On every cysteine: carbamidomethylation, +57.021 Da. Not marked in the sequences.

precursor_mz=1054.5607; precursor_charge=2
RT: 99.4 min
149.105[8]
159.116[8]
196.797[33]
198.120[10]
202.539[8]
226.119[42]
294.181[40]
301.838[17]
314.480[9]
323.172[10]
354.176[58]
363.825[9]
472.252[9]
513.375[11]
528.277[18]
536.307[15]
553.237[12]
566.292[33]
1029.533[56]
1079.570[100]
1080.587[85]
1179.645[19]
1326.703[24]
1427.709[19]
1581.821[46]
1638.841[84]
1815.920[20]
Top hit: KDVQGPGTFVPAFLDELFK
Posterior probability: 60%
Measured neutral mass: 2107.107 Da
Marked peaks: 1079.570 y9, 1029.533 b10, 226.119 b2-H2O, 294.181 y2, 528.277 b5, 536.307 y4

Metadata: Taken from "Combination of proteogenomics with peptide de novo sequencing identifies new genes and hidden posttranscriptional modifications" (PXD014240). Biological source: Sordaria macrospora. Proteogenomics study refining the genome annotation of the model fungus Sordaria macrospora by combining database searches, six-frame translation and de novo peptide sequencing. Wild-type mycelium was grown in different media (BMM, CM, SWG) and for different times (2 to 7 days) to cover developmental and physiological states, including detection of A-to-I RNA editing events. Conditions of this sample: strain: R19027 (wild type); genotype: wild type; genome: PRJNA391581; material: mycelium; time: 7 days; medium: BMM liquid medium; method: trypsin digestion, pH 8. Proteolytic enzyme: trypsin.